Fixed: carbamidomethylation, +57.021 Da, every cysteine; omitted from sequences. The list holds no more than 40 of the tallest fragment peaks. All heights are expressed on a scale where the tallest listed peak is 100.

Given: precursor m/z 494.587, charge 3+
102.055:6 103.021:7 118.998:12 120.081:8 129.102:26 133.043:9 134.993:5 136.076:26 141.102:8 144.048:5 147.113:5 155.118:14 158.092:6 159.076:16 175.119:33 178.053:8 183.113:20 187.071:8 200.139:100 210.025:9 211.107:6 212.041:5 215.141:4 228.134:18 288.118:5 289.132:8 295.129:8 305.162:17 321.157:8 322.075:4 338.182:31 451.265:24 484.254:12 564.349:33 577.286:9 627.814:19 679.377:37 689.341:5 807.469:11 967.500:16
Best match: NLTGECKDLIYR (confidence 99%)
PTMs: only the fixed ones
Monoisotopic mass: 1480.7344 Da
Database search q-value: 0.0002
Protein match: Testis-specific serine/threonine-protein kinase 2 (Tssk2, O54863)
Location: 240-251
Organism: Mus musculus
Order not shown by the fragments: N1-L2, G4-E5
Fragment ions: 175.119 y1; 338.182 y2; 451.265 y3; 564.349 y4; 679.377 y5; 807.469 y6; 967.500 y7; 484.254 y7++; 577.286 y9++; 627.814 y10++; 228.134 b2; 158.092 y1-NH3; 321.157 y2-NH3; 211.107 b2-NH3; 200.139 a2; 159.076 TG internal; 187.071 GE internal; 215.141 LT internal; 288.118 TGE internal; 289.132 CK internal; 102.055 imm(E); 133.043 imm(C(cam)); 136.076 imm(Y)

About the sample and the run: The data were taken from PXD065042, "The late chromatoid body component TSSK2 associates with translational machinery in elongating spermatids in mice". The sample comes from Mus musculus. Conditions of this sample: strain: C57BL/6; material: testis lysate; treatment: anti-TSSK2 immunoprecipitation; extract: co-immunoprecipitation on Protein G beads. The enzyme used for digestion was trypsin. The fragmentation method was HCD, and the measurements were made on Q Exactive HF.